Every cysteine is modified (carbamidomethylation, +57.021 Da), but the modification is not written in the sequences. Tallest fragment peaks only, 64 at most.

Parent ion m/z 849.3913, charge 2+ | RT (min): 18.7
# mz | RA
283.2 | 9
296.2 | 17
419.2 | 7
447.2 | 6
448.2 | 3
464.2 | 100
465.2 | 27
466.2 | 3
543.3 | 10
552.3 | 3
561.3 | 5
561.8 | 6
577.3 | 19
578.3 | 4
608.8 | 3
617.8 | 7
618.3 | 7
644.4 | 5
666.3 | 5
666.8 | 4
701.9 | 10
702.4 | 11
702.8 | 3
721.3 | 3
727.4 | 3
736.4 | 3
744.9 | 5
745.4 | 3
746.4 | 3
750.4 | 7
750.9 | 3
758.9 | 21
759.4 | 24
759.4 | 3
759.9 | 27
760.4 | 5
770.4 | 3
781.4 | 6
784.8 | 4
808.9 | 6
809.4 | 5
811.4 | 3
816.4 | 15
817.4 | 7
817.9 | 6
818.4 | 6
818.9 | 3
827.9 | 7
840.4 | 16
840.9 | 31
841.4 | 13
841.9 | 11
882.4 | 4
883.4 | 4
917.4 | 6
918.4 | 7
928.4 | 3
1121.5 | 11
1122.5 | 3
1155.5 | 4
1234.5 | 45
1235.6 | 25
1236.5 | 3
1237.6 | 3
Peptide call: GTVERTGDTGM[+15.9949]LPANY
Reliability: 99%
Other contenders: none in contention
Explained intensity: 59%
Bonds covered: 9 of 15
Protein match: LIM and SH3 domain protein 1 (LASP1, Q14847)
Position in protein: 242-257
Organism: Homo sapiens
Precursor neutral mass: 1696.768 Da
Residues whose order the peaks leave open: G1-T2, V3-R5, G7-D8, G10-M11, P13-A14
Annotation: 296.2 [y2] | 447.2 [y4-NH3] | 464.2 [y4] | 465.2 [y4 M+1] | 543.3 [b5] | 577.3 [y5] | 578.3 [y5 M+1] | 644.4 [b6] | 701.9 [b14++] | 758.9 [b15++] | 770.4 [y14++] | 781.4 [y7] | 816.4 [b8] | 817.4 [b8 M+1] | 840.9 [precursor-H2O++] | 882.4 [y8] | 917.4 [b9] | 1121.5 [b11] | 1122.5 [b11 M+1] | 1155.5 [y11] | 1234.5 [b12] | 1235.6 [b12 M+1]

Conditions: The sample was prepared from Homo sapiens. Proteogenomic atlas of the healthy human neural retina, combining long-read RNA sequencing, whole-genome sequencing and shotgun proteomics to find novel transcript and protein isoforms. Neural retina from three donors without visual impairment was digested with several proteases to maximise coverage and searched against a custom database of predicted novel open reading frames. The peptides come from proteins digested with chymotrypsin. Spectrometer: timsTOF Pro 2. Fragment masses are of low resolution, good to about 0.5 m/z.